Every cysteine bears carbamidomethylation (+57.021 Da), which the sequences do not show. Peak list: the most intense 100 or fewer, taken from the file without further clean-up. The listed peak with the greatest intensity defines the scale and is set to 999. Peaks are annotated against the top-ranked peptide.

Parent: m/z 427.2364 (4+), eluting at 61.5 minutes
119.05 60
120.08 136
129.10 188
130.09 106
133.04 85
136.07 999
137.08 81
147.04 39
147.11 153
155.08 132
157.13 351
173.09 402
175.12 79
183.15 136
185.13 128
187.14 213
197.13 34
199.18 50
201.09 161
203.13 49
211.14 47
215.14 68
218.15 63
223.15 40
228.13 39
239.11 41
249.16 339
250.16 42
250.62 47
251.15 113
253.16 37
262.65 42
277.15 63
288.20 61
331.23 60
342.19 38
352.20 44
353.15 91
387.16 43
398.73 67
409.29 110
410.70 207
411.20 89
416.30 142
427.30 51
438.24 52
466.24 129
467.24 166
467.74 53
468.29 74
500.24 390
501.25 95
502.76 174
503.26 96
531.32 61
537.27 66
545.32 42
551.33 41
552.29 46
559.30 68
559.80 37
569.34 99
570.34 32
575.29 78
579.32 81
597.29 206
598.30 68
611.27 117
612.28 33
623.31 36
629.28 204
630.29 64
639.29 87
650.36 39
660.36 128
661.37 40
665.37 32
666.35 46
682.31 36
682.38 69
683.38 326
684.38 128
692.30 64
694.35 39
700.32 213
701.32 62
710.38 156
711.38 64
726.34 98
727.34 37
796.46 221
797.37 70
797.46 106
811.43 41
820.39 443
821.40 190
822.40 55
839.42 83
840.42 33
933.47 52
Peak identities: 147.11 is y_1, 218.15 is y_2, 331.23 is y_3, 468.29 is y_4, 569.34 is y_5, 683.38 is y_6, 342.19 is y_6 2+, 796.46 is y_7, 398.73 is y_7 2+, 201.09 is b_2, 700.32 is b_6, 797.37 is b_7, 129.10 is y_1-H2O, 130.09 is y_1-NH3, 551.33 is y_5-H2O, 665.37 is y_6-H2O, 666.35 is y_6-NH3, 682.31 is b_6-H2O, 173.09 is a_2, 352.20 is THL internal, 353.15 is NTH internal, 387.16 is RDD internal, 466.24 is INTH internal, 500.24 is LRDD internal, 501.25 is LRDD internal isotope, 570.34 is y_5 isotope, 684.38 is y_6 isotope, 701.32 is b_6 isotope, 797.46 is y_7 isotope
Suggested sequence: AELRDDPIINTHLAK [almost certain, 99%]
PTMs: none | Chemical formula: C74H124N22O24 | Precursor error: +0.4 ppm | Bonds covered: 10 of 14 | From protein: Proteasome 26S subunit, non-ATPase 11b (PSMD11, A0A671XNT5) | Organism: Sparus aurata | Neutral mass: 1704.916 Da
Another precursor seems to contribute: YLAICEDLRK/3 at m/z 427.56, with 277.15 is b_2, 416.30 is y_3, 531.32 is y_4, 660.36 is y_5, 820.39 is y_6, 933.47 is y_7

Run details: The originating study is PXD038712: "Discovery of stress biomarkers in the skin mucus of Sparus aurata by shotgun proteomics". organism=Sparus aurata. Sample conditions: material: skin mucus; treatment: hypoxia. The digest was prepared with trypsin. For these measurements the instrument was Q Exactive.